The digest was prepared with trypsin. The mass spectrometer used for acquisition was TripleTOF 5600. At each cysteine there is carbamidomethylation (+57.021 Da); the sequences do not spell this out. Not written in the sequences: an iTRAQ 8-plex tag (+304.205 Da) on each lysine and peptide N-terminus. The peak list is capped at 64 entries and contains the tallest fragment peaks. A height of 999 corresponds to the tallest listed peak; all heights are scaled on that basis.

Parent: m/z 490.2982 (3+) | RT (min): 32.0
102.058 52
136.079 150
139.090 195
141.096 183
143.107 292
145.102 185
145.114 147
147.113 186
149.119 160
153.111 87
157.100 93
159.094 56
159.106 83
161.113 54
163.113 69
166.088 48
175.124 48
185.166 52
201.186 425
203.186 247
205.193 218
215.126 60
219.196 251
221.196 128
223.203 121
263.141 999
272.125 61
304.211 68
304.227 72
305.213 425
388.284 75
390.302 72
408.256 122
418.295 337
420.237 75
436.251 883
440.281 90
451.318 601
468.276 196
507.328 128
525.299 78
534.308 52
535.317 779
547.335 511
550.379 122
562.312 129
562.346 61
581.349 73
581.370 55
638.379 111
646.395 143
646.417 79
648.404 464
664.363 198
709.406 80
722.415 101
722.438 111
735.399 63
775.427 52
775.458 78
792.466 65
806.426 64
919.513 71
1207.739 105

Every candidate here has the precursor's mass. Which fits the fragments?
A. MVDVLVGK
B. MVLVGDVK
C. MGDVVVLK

Candidate B.

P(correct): 0.99
Fragment ions:
272.13 → internal VGD
305.21 → whole tag
408.26 → a1
436.25 → b1
451.32 → y1
507.33 → a2
535.32 → b2
550.38 → y2
648.40 → b3
722.44 → y4
919.51 → b6